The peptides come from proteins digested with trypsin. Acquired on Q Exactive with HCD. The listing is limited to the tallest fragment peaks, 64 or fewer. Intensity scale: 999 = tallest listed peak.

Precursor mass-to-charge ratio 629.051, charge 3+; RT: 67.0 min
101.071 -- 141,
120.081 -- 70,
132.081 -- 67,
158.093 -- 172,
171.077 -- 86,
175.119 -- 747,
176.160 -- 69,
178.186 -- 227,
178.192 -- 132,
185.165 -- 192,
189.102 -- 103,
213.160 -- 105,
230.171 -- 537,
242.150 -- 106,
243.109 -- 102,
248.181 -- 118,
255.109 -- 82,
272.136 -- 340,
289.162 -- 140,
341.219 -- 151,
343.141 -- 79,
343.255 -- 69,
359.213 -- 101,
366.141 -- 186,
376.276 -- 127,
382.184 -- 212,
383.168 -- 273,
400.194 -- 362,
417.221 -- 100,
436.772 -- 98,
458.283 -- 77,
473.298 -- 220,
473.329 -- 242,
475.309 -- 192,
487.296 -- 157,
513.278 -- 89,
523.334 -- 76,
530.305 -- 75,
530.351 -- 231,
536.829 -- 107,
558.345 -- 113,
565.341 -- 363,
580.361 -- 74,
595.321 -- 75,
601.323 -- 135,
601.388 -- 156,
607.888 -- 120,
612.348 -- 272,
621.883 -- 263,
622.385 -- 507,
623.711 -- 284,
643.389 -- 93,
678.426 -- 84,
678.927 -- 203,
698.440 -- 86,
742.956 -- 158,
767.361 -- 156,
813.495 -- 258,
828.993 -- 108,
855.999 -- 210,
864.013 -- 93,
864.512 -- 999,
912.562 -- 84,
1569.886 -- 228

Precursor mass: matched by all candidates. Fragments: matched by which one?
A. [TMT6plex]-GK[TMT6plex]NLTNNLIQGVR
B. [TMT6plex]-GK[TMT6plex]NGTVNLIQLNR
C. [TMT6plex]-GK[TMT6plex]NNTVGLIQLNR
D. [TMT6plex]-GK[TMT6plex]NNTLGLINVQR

Select C ([TMT6plex]-GK[TMT6plex]NNTVGLIQLNR). Matched b and y fragment ions: 1 for A, 7 for B, 12 for C and 4 for D.

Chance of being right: 95%
Interpreted peaks:
| m/z | ion |
|---|---|
| 101.071 | immonium Q |
| 158.093 | y1-NH3 |
| 175.119 | y1 |
| 230.171 | tag ion |
| 272.136 | y2-NH3 |
| 289.162 | y2 |
| 436.772 | b4++ |
| 487.296 | b5++ |
| 513.278 | y4-NH3 |
| 530.305 | y4 |
| 536.829 | b6++ |
| 565.341 | b7++ |
| 612.348 | y11-H2O++ |
| 621.883 | b8++ |
| 643.389 | y5 |
| 678.426 | b9++ |
| 813.495 | y7 |
| 912.562 | y8 |